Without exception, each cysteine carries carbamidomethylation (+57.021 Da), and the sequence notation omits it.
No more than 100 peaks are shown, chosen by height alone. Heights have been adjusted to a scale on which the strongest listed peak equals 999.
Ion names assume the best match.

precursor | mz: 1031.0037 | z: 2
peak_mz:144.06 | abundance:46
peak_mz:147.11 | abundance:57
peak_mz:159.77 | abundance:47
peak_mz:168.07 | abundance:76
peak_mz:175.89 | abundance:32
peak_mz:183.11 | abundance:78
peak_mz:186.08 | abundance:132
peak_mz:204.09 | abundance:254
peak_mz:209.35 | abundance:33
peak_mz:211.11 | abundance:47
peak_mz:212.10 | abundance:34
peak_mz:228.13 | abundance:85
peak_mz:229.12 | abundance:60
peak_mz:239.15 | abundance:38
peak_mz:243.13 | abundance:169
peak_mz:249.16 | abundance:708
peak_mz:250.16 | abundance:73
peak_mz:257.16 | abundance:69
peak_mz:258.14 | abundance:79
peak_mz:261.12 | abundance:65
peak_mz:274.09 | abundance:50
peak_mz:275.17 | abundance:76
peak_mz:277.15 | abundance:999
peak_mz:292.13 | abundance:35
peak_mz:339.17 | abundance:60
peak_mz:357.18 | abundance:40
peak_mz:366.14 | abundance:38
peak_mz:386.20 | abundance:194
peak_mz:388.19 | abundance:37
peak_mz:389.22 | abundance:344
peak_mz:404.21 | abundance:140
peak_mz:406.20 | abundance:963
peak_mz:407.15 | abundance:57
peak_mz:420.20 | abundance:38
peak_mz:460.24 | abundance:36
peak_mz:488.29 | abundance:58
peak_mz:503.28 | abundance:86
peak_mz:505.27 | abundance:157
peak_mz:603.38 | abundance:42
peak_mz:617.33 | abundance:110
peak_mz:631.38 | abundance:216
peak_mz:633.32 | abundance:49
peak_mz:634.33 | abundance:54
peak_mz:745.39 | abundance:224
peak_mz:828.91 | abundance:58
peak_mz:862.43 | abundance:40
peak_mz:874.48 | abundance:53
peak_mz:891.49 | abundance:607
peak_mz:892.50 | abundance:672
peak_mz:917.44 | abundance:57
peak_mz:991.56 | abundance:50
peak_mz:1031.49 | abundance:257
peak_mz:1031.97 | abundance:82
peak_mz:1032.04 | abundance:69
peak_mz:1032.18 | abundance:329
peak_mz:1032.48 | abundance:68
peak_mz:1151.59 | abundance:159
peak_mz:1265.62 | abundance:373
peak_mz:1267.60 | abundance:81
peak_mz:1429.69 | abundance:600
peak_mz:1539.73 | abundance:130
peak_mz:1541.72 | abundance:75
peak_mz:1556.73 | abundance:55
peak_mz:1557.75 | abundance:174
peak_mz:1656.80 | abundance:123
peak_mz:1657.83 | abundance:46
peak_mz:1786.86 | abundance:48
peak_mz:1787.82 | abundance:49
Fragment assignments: 277.15 (b2) | 406.20 (b3) | 249.16 (a2) | 892.50 (y7 iso1) | 891.49 (y7) | 1265.62 (y10) | 389.22 (internal PYK) | 745.39 (internal PYKVEQ) | 631.38 (y5) | 386.20 (y3-H2O) | 243.13 (internal LE) | 505.27 (b4) | 404.21 (y3) | 1539.73 (y12-NH3) | 617.33 (internal PYKVE) | 503.28 (y4) | 228.13 (internal VQ) | 258.14 (y2-NH3) | 275.17 (y2) | 1541.72 (b12-NH3) | 250.16 (a2 iso1) | 257.16 (y2-H2O) | 261.12 (internal PY) | 339.17 (internal EVQ-H2O) | 229.12 (internal EV) | 488.29 (internal VPYK) | 407.15 (internal QYD) | 147.11 (y1) | 1556.73 (y12) | 633.32 (b5) | 211.11 (internal EV-H2O) | 357.18 (internal EVQ) | 388.19 (b3-H2O) | 292.13 (internal QY)
Ranking:
1. YLEVQYDCVPYKVEQK [99%]
Source protein: Adhesion G protein-coupled receptor L1 (ADGRL1, O94910)
Protein positions: 121-136
Taxon: Homo sapiens
Order not shown by the fragments: Y1-L2, D7-V9, P10-Y11

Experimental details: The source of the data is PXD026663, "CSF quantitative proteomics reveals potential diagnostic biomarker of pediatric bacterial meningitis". The sample derives from Homo sapiens. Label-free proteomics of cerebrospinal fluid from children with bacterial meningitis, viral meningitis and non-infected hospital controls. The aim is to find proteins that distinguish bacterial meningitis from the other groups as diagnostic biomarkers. Conditions of this sample: material: cerebrospinal fluid. The digest was prepared with trypsin. Data acquired on Q Exactive. Charge deconvolution was applied to those fragments whose charge was readable.